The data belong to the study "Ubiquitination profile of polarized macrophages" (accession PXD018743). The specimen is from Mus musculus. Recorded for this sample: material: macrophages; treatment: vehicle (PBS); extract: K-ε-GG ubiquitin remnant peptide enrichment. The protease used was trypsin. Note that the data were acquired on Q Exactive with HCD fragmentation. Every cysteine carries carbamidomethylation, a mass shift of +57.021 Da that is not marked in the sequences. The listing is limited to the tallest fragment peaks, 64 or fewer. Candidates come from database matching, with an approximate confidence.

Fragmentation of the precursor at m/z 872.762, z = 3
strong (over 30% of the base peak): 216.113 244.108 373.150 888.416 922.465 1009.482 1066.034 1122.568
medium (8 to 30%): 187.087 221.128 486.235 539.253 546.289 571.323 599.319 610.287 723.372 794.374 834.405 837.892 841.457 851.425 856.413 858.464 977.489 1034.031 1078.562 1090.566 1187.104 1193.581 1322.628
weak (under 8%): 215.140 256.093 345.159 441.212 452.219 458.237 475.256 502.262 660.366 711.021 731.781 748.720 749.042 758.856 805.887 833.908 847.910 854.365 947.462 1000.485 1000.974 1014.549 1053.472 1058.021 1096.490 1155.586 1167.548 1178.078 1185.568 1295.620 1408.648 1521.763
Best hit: GWELLK(gg)TSAGHEDGVAQLASSM(ox)AK
Assignment confidence: confident, 99%
Elemental formula: C111H178N32O39S | Calculated mass: 2615.2650 Da | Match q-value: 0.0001 | Protein's organism: Mus musculus | Measured neutral mass: 2615.264 Da
Peaks accounted for: 452.219 y4 | 539.253 y5 | 610.287 y6 | 723.372 y7 | 851.425 y8 | 922.465 y9 | 1078.562 y11 | 1193.581 y12 | 1322.628 y13 | 758.856 y15^2 | 794.374 y16^2 | 837.892 y17^2 | 888.416 y18^2 | 1009.482 y19^2 | 1066.034 y20^2 | 1122.568 y21^2 | 748.720 y21^3 | 244.108 b2 | 373.150 b3 | 486.235 b4 | 599.319 b5 | 841.457 b6 | 847.910 b15^2 | 947.462 b17^2 | 546.289 y6-CH4SO | 834.405 y8-NH3 | 858.464 y9-CH4SO | 502.262 y10-H2O^2 | 805.887 y17-CH4SO^2 | 856.413 y18-CH4SO^2 | 977.489 y19-CH4SO^2 | 1000.485 y19-H2O^2 | 1000.974 y19-NH3^2 | 1034.031 y20-CH4SO^2 | 1090.566 y21-CH4SO^2 | 1178.078 y22-H2O^2 | 216.113 a2 | 345.159 a3 | 458.237 a4 | 571.323 a5